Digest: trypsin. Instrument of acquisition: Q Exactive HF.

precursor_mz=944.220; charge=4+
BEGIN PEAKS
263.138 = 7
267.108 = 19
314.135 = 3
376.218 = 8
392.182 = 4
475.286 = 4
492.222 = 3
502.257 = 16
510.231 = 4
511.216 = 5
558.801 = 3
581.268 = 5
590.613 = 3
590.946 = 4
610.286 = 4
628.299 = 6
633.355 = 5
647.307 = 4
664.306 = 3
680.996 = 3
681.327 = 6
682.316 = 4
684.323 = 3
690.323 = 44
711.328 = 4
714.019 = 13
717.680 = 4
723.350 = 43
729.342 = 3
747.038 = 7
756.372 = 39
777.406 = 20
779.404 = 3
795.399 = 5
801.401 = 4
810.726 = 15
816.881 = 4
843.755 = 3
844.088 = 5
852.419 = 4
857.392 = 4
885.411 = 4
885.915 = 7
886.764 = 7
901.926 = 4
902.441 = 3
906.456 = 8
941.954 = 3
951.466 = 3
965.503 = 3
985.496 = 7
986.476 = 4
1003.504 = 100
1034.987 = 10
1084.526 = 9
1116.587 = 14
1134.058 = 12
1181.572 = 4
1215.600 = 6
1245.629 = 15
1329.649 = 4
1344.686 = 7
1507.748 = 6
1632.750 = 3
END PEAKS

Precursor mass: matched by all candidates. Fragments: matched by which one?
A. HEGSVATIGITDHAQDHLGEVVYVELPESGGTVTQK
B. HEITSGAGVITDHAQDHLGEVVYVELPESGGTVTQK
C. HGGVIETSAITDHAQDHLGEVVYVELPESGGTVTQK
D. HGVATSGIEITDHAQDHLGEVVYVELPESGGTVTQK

A, which is HEGSVATIGITDHAQDHLGEVVYVELPESGGTVTQK. b and y ions with a match: 38 for A, 34 for B, 33 for C and 34 for D.

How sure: 0.99
Identified fragments: [(376.218, "y_3 +TQK"), (475.286, "y_4 +V"), (633.355, "y_6 +GT"), (777.406, "y_8 +SG"), (906.456, "y_9 +E"), (1003.504, "y_10 +P"), (502.257, "y_10^2"), (1116.587, "y_11 +L"), (558.801, "y_11^2"), (1245.629, "y_12 +E"), (1344.686, "y_13 +V"), (1507.748, "y_14 +Y"), (267.108, "b_2 +HE"), (510.231, "b_5 +GSV"), (581.268, "b_6 +A"), (682.316, "b_7 +T"), (795.399, "b_8 +I"), (852.419, "b_9 +G"), (965.503, "b_10 +I"), (1181.572, "b_12 +TD"), (1632.750, "b_16"), (816.881, "b_16^2"), (885.411, "b_17^2 +H"), (590.613, "b_17^3"), (941.954, "b_18^2 +L"), (628.299, "b_18^3"), (647.307, "b_19^3 +G"), (1034.987, "b_20^2 +E"), (690.323, "b_20^3"), (1084.526, "b_21^2 +V"), (723.350, "b_21^3"), (1134.058, "b_22^2 +V"), (756.372, "b_22^3"), (1215.600, "b_23^2 +Y"), (810.726, "b_23^3"), (843.755, "b_24^3 +V"), (1329.649, "b_25^2 +E"), (886.764, "b_25^3"), (985.496, "y_10-H2O"), (986.476, "y_10-NH3"), (492.222, "b_5-H2O"), (664.306, "b_7-H2O"), (263.138, "internal-VY"), (314.135, "internal-PES"), (392.182, "internal-YVE"), (590.946, "b_17^3 M+1"), (844.088, "b_24^3 M+1"), (885.915, "b_17^2 M+1")]